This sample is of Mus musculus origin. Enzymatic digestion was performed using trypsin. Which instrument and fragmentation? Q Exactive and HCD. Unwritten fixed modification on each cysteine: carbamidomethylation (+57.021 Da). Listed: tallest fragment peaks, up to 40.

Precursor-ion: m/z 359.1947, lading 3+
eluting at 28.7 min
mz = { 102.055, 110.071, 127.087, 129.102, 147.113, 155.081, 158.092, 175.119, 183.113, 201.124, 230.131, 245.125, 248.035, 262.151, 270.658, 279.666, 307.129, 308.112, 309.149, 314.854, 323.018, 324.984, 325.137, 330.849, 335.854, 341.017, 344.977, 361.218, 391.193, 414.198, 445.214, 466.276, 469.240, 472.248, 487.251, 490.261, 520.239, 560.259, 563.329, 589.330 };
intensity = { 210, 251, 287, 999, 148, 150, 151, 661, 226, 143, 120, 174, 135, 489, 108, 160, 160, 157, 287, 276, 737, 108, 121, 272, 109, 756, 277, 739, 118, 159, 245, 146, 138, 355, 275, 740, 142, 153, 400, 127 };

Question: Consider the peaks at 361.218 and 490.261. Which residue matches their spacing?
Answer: Peak-to-peak difference 129.043; matches glutamate (E), residue mass 129.043.

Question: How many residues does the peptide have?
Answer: Its length is 9 residues.

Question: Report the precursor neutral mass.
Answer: Taking the proton mass 1.00728 off the m/z and then multiplying by 3 gives 1074.562 Da.

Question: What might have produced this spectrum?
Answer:
1. TKQEVEVSR - 99%

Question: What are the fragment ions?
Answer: imm(E) 102.055, y1-NH3 158.092, y1 175.119, y2-NH3 245.125, y2 262.151, y3 361.218, b4-H2O 469.240, y4-H2O 472.248, b4 487.251, y4 490.261, y5 589.330